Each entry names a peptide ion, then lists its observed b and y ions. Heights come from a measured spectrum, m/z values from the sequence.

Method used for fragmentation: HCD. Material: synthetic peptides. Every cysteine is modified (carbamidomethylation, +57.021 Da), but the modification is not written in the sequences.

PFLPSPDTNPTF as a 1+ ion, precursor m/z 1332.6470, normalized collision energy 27
1) m/z=245.128 rel=74 ion=b2
2) m/z=267.134 rel=9 ion=y2
3) m/z=358.213 rel=106 ion=b3
4) m/z=364.187 rel=127 ion=y3
5) m/z=455.265 rel=46 ion=b4
6) m/z=478.230 rel=51 ion=y4
7) m/z=542.297 rel=94 ion=b5
8) m/z=579.277 rel=16 ion=y5
9) m/z=639.350 rel=17 ion=b6
10) m/z=694.304 rel=5 ion=y6
11) m/z=754.377 rel=130 ion=b7
12) m/z=791.357 rel=649 ion=y7
13) m/z=855.425 rel=141 ion=b8
14) m/z=878.389 rel=46 ion=y8
15) m/z=969.468 rel=423 ion=b9
16) m/z=975.442 rel=999 ion=y9
17) m/z=1066.520 rel=33 ion=b10
18) m/z=1088.526 rel=243 ion=y10
19) m/z=1167.568 rel=59 ion=b11
20) m/z=1235.594 rel=15 ion=y11

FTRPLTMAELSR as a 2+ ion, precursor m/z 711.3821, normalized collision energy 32
1) m/z=175.119 rel=287 ion=y1
2) m/z=249.123 rel=98 ion=b2
3) m/z=262.151 rel=39 ion=y2
4) m/z=375.235 rel=225 ion=y3
5) m/z=405.224 rel=383 ion=b3
6) m/z=424.228 rel=12 ion=b7²⁺
7) m/z=459.747 rel=47 ion=b8²⁺
8) m/z=504.278 rel=35 ion=y4
9) m/z=509.273 rel=92 ion=y9²⁺
10) m/z=524.268 rel=62 ion=b9²⁺
11) m/z=575.315 rel=43 ion=y5
12) m/z=580.810 rel=15 ion=b10²⁺
13) m/z=587.324 rel=87 ion=y10²⁺
14) m/z=615.361 rel=23 ion=b5
15) m/z=624.326 rel=18 ion=b11²⁺
16) m/z=637.848 rel=41 ion=y11²⁺
17) m/z=706.355 rel=96 ion=y6
18) m/z=716.409 rel=25 ion=b6
19) m/z=807.403 rel=150 ion=y7
20) m/z=847.449 rel=39 ion=b7
21) m/z=918.487 rel=84 ion=b8
22) m/z=920.487 rel=58 ion=y8
23) m/z=1017.540 rel=999 ion=y9
24) m/z=1047.529 rel=386 ion=b9
25) m/z=1160.613 rel=80 ion=b10
26) m/z=1247.645 rel=92 ion=b11

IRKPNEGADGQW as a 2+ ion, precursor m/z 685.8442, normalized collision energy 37
1) m/z=205.097 rel=507 ion=y1
2) m/z=270.192 rel=342 ion=b2
3) m/z=333.156 rel=56 ion=y2
4) m/z=369.716 rel=82 ion=b6²⁺
5) m/z=398.227 rel=126 ion=b7²⁺
6) m/z=398.287 rel=505 ion=b3
7) m/z=433.746 rel=268 ion=b8²⁺
8) m/z=491.259 rel=761 ion=b9²⁺
9) m/z=495.340 rel=33 ion=b4
10) m/z=519.770 rel=174 ion=b10²⁺
11) m/z=583.799 rel=282 ion=b11²⁺
12) m/z=609.383 rel=327 ion=b5
13) m/z=738.426 rel=461 ion=b6
14) m/z=795.447 rel=287 ion=b7
15) m/z=866.484 rel=395 ion=b8
16) m/z=973.401 rel=39 ion=y9
17) m/z=981.511 rel=999 ion=b9
18) m/z=1038.533 rel=681 ion=b10
19) m/z=1101.496 rel=27 ion=y10
20) m/z=1166.591 rel=434 ion=b11

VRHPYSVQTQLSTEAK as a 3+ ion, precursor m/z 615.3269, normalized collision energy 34
1) m/z=147.113 rel=787 ion=y1
2) m/z=218.150 rel=435 ion=y2
3) m/z=256.177 rel=420 ion=b2
4) m/z=347.193 rel=159 ion=y3
5) m/z=370.696 rel=842 ion=b6²⁺
6) m/z=393.236 rel=999 ion=b3
7) m/z=420.230 rel=314 ion=b7²⁺
8) m/z=448.240 rel=293 ion=y4
9) m/z=484.259 rel=320 ion=b8²⁺
10) m/z=490.288 rel=100 ion=b4
11) m/z=534.783 rel=158 ion=b9²⁺
12) m/z=535.272 rel=886 ion=y5
13) m/z=648.356 rel=670 ion=y6
14) m/z=653.352 rel=365 ion=b5
15) m/z=740.384 rel=570 ion=b6
16) m/z=776.415 rel=304 ion=y7
17) m/z=839.452 rel=739 ion=b7
18) m/z=877.463 rel=781 ion=y8
19) m/z=967.511 rel=303 ion=b8
20) m/z=1005.521 rel=288 ion=y9
21) m/z=1191.622 rel=128 ion=y11